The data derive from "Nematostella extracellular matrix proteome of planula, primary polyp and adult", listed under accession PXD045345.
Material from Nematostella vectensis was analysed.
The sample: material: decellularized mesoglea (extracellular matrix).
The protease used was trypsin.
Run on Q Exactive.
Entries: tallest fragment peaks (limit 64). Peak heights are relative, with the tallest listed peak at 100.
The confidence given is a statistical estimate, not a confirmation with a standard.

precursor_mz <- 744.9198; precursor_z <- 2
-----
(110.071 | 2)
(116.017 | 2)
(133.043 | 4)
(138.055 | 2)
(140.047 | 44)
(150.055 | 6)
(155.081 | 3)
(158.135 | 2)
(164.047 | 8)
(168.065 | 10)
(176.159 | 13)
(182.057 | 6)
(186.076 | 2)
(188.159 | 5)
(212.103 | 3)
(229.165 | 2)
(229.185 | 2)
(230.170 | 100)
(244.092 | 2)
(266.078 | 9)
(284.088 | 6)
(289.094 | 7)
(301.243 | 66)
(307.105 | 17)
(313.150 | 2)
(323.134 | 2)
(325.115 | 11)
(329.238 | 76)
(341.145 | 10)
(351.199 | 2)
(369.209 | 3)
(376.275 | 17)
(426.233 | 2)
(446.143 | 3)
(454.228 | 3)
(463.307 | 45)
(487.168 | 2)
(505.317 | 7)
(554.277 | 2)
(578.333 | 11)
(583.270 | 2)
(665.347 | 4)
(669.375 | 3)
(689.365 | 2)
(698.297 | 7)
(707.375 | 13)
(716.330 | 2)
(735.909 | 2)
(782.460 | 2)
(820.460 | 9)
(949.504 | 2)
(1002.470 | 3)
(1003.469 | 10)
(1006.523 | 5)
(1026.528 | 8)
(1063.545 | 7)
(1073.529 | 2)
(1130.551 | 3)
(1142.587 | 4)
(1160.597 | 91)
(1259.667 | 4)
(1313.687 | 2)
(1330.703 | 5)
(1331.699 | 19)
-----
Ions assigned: y1 376.275; y2 463.307; y3 578.333; y4 707.375; y5 820.460; y6 949.504; y7 1006.523; y8 1063.545; y9 1160.597; b1 329.238; b5 669.375; b6 782.460; b8 1026.528; y4-H2O 689.365; y9-H2O 1142.587; a1 301.243; precursor-H2O²⁺ 735.909; int. PG 155.081; int. PGG 212.103; int. GGE 244.092; int. PGGE 341.145; int. PGGEI 454.228; int. PGGEIE 583.270; cleaved tag 230.170
Assignment: [+229.1629]-VPGGEIEDSK[+229.1629] - 99%
PTMs: a TMT 6/10/11-plex tag on the N-terminus and a TMT 6/10/11-plex tag on K10
Elemental formula: C59[13C]8H111N13[15N]2O22
Monoisotopic mass: 1487.8237 Da
Precursor mass error: +0.9 ppm
Matched intensity: 66%
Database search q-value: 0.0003
Order not shown by the fragments: none